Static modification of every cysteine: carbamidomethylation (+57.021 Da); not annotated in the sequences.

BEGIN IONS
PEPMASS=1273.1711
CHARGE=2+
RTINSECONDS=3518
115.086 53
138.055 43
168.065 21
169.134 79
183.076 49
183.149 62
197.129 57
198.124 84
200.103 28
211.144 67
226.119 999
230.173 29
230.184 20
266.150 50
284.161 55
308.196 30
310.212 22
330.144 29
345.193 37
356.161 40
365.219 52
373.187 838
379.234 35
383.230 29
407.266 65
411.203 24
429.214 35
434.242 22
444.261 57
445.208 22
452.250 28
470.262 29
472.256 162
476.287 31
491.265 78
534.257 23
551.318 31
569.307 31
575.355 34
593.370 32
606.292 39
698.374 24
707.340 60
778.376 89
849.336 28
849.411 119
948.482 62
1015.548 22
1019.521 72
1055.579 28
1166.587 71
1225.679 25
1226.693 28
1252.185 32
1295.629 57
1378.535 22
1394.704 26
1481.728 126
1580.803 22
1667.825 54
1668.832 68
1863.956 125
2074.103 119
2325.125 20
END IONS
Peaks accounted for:
m/z 169.134: internal-VP-CO
m/z 183.149: internal-PL-CO
m/z 197.129: internal-VP
m/z 198.124: a2
m/z 211.144: internal-PL
m/z 226.119: b2
m/z 266.150: internal-PVS-H2O
m/z 284.161: internal-PVS
m/z 308.196: internal-PLP
m/z 310.212: internal-VPL
m/z 345.193: a3
m/z 356.161: b3-NH3
m/z 373.187: b3
m/z 383.230: internal-PVSV
m/z 407.266: internal-VPLP
m/z 444.261: a4
m/z 470.262: internal-PVSVS
m/z 472.256: b4
m/z 491.265: y4
m/z 569.307: b5
m/z 593.370: internal-PLPVSV
m/z 606.292: y5
m/z 707.340: y6
m/z 778.376: y7
m/z 849.411: y8
m/z 948.482: y9
m/z 1019.521: y10
m/z 1166.587: y11
m/z 1295.629: y12
m/z 1394.704: y13
m/z 1481.728: y14
m/z 1580.803: y15
m/z 1667.825: y16
m/z 1668.832: y16 isotope
m/z 1863.956: y18
m/z 2074.103: y20
Best match: (+26.02)-AQFVPLPVSVSVEFAVAATDCIAK 0.90
PTMs: an acetaldehyde adduct on the N-terminus; Monoisotopic mass: 2544.3298 Da; Backbone bonds with an ion: 18 of 23; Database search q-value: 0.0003; Observed mass: 2544.328 Da; Order taken from the database: A1-Q2, P7-V8, C21-K24

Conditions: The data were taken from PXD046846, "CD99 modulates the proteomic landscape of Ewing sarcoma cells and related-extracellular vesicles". Source species: Homo sapiens. Conditions of this sample: strain: TC-71; material: extracellular vesicles from cell culture medium; health: Ewing sarcoma; medium: IMDM with 10% vesicle-depleted fetal bovine serum; time: 24 h conditioning; extract: RIPA lysate, tryptic digest. Peptides were produced with trypsin as the protease. Tandem mass spectra were obtained on Q Exactive.